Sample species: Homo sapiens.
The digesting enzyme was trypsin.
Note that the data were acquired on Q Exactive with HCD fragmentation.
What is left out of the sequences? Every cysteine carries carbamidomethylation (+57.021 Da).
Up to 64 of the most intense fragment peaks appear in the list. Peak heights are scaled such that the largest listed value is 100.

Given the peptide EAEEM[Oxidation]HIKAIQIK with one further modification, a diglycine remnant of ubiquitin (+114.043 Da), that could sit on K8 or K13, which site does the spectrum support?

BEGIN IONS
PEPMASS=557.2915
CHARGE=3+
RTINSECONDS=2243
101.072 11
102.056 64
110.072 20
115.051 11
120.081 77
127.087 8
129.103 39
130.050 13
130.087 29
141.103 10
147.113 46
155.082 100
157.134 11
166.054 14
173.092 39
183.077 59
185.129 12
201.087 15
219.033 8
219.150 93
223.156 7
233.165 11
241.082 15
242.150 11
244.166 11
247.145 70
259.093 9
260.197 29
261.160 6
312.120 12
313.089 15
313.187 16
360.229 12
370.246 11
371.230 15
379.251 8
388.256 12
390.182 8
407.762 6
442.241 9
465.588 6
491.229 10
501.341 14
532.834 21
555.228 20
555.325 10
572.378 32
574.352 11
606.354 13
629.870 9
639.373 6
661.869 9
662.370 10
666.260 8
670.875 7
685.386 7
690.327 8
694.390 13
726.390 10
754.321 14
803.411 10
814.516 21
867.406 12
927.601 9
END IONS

The peptide is EAEEM[Oxidation]HIK[GG]AIQIK, with the modification on K8. The fragment evidence, y1 at 147.113, y2 at 260.197 and y5 at 572.378, agrees with K8 but not with K13.

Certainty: 99%
Explained peaks:
101.072  imm. Q
102.056  a1
110.072  imm. H
129.103  y1-H2O
130.087  y1-NH3
147.113  y1
173.092  a2
183.077  b2-H2O
201.087  b2
260.197  y2
312.120  b3-H2O
313.187  int. AIQ
370.246  y3-H2O
371.230  y3-NH3
388.256  y3
407.762  y6 2+
501.341  y4
532.834  y8 2+
555.325  int. K[GG]AIQ
572.378  y5
574.352  y9-CH4SO 2+
606.354  y9 2+
661.869  y10-H2O 2+
662.370  y10-H2O 2+ iso1
670.875  y10 2+
726.390  y11-H2O 2+
814.516  y6
927.601  y7